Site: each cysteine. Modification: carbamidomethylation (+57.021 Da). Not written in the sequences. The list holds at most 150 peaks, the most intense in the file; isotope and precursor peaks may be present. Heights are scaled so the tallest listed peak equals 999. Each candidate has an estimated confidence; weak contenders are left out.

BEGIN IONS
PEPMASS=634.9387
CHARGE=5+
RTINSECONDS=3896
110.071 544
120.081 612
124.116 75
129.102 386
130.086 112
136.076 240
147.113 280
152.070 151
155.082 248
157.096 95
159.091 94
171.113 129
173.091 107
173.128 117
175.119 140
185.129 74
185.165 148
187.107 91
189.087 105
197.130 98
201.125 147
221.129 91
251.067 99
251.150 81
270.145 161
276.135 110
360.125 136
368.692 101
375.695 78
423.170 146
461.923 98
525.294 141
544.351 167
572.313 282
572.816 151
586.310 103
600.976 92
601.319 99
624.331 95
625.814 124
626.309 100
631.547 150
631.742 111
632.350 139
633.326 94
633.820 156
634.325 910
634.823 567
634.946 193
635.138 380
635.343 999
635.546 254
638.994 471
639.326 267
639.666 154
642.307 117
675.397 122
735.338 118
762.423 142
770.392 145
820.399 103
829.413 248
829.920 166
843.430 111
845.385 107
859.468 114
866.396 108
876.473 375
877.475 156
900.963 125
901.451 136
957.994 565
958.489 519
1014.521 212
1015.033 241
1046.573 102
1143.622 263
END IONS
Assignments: 147.113 = y1, 544.351 = y4, 675.397 = y5, 762.423 = y6, 876.473 = y7, 1046.573 = y9, 1143.622 = y10, 572.313 = y10++, 829.413 = y15++, 251.150 = b2, 368.692 = b6++, 525.294 = b9++, 632.350 = b11++, 900.963 = b16++, 600.976 = b16+++, 957.994 = b17++, 638.994 = b17+++, 1014.521 = b18++, 129.102 = y1-H2O, 130.086 = y1-NH3, 820.399 = y15-H2O++, 631.547 = parent-NH3^5, 155.082 = int. PG, 171.113 = int. IG, 173.128 = int. SI-CO, 201.125 = int. SI, 110.071 = immonium H, 572.816 = y10++ 13C, 631.742 = parent-NH3^5 13C, 639.326 = b17+++ 13C, 639.666 = b17+++ 13C2, 829.920 = y15++ 13C, 877.475 = y7 13C, 958.489 = b17++ 13C
Peptide: HLDRVDSILLTHIGDDNLPGINSMLQRK (confidence 0.99)
PTMs: none; Formula: C136H228N42O43S; Precursor error: -3.0 ppm; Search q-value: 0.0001; Neutral mass: 3169.657 Da; Residues whose order the peaks leave open: H1-L2, D3-D6, S7-L9, L10-T11, H12-I13, G14-D16, G20-I21, L25-R27

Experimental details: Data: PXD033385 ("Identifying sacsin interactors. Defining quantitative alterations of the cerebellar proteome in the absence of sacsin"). Species listed for the study: Homo sapiens and Mus musculus. Experimental condition: strain: C57BL/6; material: cerebellum; genotype: Sacs knockout; extract: whole tissue lysate (8 M urea); method: Orbitrap Exploris 480. Enzymatic digestion was performed using trypsin. The data were collected using HCD fragmentation.